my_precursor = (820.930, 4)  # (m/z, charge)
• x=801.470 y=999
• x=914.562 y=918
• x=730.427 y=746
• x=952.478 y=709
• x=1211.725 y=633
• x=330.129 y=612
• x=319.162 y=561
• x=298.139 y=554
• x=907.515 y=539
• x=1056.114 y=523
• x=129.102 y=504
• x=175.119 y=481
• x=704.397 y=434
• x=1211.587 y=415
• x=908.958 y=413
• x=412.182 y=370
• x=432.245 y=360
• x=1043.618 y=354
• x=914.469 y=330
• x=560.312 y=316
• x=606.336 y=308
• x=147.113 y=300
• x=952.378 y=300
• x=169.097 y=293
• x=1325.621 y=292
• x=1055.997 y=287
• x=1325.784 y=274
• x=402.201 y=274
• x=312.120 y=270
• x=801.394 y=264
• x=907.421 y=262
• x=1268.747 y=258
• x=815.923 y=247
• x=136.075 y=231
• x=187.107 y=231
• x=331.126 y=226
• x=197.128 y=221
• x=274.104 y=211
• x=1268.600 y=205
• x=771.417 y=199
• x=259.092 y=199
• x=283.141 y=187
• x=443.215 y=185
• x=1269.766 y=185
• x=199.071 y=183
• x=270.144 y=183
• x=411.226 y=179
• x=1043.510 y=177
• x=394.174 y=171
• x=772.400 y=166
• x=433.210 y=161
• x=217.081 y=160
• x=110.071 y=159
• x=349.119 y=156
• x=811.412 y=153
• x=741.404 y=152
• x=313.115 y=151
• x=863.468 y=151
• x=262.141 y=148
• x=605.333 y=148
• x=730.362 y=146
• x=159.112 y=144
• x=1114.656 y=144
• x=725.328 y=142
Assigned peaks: 129.102 y1-H2O, 136.075 imm. Y, 147.113 y1, 262.141 y2, 319.162 y3, 412.182 b7++, 432.245 y4, 560.312 y5, 606.336 y12++
Best match: FSEDKTDKGIYVTRVSEGGPAEIAGLQIGDK (60%)
Observed mass: 3279.691 Da

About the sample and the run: Taxon: Homo sapiens. MS/MS fragmentation: HCD.